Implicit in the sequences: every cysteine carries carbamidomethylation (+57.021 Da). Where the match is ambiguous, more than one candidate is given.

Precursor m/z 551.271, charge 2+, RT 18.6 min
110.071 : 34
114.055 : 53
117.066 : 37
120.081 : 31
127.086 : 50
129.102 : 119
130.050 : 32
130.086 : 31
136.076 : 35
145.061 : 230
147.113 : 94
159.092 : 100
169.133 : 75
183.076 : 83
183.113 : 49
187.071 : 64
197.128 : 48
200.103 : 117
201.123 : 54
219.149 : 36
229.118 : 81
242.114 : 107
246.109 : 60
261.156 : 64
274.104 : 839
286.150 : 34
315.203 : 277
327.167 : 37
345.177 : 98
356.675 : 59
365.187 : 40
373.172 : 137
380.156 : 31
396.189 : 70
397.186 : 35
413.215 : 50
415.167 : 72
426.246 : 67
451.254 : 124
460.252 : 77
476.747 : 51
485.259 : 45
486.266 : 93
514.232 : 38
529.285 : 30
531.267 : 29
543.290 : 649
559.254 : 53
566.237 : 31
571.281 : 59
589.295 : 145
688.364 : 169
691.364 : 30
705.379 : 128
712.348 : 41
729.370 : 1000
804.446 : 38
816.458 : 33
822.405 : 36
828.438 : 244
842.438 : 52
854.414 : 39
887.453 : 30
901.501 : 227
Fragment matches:
- 147.113: y1 +K
- 315.203: y3 +PA
- 486.266: y5 +GN
- 543.290: y6 +G
- 729.370: y7 +W
- 365.187: y7^2+
- 828.438: y8 +V
- 145.061: b2 +SG
- 274.104: b3 +E
- 373.172: b4 +V
- 559.254: b5 +W
- 129.102: y1-18
- 130.086: y1-17
- 201.123: y2-17
- 712.348: y7-17
- 356.675: y7-17^2+
- 117.066: a2
- 246.109: a3
- 345.177: a4
- 187.071: int GE
- 229.118: int EV
- 159.092: W immonium
Putative IDs:
1) SGEVWGGNPAK, almost certain
Formula: C48H72N14O16
Calculated mass: 1100.5251 Da
Explained intensity: 63%
Backbone bonds with an ion: 7 of 10
Measured neutral mass: 1100.527 Da
Specificity: one end was not made by the enzyme

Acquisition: The sample under study is from Arabidopsis thaliana. Total protein from 11-day-old whole seedlings, chloroform-methanol precipitation, urea lysis, DTT/iodoacetamide, overnight tryptic digestion, C18 desalting; label-free LC-MS/MS on an Orbitrap Fusion Lumos. Protease: trypsin. Fragment spectra were generated by HCD and measured on Orbitrap Fusion Lumos.